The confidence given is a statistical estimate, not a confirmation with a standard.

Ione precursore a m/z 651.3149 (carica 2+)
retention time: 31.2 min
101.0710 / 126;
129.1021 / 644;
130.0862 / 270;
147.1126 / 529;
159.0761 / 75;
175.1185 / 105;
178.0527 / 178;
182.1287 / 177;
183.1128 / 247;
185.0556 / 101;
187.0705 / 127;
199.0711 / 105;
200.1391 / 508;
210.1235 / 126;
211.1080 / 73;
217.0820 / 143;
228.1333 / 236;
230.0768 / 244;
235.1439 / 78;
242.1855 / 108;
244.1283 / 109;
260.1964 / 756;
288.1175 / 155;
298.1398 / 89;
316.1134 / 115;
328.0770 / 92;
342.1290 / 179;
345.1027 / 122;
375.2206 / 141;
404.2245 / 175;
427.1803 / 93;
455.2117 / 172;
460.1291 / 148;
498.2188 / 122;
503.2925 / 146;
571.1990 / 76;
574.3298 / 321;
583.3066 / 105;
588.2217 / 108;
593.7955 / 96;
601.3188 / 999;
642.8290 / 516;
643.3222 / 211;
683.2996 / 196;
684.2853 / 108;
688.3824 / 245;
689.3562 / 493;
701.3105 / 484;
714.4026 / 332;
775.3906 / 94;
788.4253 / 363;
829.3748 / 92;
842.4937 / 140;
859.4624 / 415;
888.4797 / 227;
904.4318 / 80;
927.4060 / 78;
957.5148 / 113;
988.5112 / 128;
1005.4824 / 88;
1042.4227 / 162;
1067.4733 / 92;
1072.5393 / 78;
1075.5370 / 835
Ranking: {"DNDDKLPEDLK": "99%"}
Chemical formula: C54H88N14O23
Theoretical neutral mass: 1300.6147 Da
Precursor mass error: +0.4 ppm
Intensity explained: 46%
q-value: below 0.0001
Taxon: Amycolatopsis mediterranei
Observed mass: 1300.615 Da
Stretches of unproven order: P7-E8
Fragment ions: 147.1126 y1; 260.1964 y2; 375.2206 y3; 601.3188 y5; 714.4026 y6; 842.4937 y7; 957.5148 y8; 1072.5393 y9; 593.7955 y10++; 230.0768 b2; 345.1027 b3; 460.1291 b4; 588.2217 b5; 701.3105 b6; 927.4060 b8; 1042.4227 b9; 129.1021 y1-H2O; 130.0862 y1-NH3; 242.1855 y2-H2O; 583.3066 y5-H2O; 328.0770 b3-NH3; 571.1990 b5-NH3; 683.2996 b6-H2O; 684.2853 b6-NH3; 342.1290 internal PED; 455.2117 internal LPED
Another precursor seems to contribute: QVSEAVDAVGATR (2+), giving 175.1185 y1; 228.1333 b2; 404.2245 y4; 503.2925 y5; 574.3298 y6; 689.3562 y7; 788.4253 y8; 859.4624 y9; 1075.5370 y11

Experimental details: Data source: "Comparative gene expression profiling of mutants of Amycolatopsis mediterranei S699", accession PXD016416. The sample material stems from Amycolatopsis mediterranei S699. Recorded for this sample: material: cells. The enzyme used for digestion was trypsin. Instrument for these spectra: Q Exactive.